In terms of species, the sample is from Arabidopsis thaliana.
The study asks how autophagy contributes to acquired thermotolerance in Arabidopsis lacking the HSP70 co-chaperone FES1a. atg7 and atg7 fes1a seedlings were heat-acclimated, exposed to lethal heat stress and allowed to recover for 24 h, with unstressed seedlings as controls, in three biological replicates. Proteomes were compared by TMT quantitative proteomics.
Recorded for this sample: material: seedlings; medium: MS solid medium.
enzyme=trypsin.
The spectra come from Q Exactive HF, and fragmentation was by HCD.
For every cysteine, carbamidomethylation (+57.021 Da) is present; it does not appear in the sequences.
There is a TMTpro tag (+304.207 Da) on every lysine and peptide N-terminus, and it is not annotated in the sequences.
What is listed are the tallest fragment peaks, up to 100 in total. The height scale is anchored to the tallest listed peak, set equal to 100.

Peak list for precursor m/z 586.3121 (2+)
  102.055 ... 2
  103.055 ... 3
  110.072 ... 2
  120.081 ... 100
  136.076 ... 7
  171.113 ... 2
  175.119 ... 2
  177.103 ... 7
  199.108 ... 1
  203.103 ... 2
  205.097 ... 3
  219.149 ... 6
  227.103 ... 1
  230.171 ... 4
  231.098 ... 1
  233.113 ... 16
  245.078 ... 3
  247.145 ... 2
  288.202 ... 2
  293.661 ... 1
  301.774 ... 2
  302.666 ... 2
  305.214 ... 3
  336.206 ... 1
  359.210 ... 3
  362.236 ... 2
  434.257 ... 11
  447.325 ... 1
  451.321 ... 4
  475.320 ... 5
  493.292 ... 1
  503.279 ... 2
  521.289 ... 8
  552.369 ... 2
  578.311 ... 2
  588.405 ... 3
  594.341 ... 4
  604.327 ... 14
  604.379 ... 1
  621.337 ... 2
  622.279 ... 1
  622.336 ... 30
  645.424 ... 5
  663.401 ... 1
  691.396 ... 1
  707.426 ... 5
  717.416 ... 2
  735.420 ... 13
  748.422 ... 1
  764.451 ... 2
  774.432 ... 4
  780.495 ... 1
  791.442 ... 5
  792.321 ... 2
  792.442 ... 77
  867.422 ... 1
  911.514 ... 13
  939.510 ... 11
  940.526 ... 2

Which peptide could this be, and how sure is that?
ESTLGFVD
Assignment confidence: 98%

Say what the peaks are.
immonium E	102.055
immonium F	120.081
int(LG)	171.113
int(GF-CO)	177.103
int(GF)	205.097
int(FV-CO)	219.149
y2	233.113
int(FV)	247.145
tag ion	305.214
b1	434.257
a2	493.292
b2-H2O	503.279
b2	521.289
a3	594.341
b3-H2O	604.327
b3	622.336
a4	707.426
b4-H2O	717.416
b4	735.420
a5	764.451
b5-H2O	774.432
b5	792.442
a6	911.514
b6	939.510

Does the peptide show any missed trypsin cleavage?
The peptide contains none.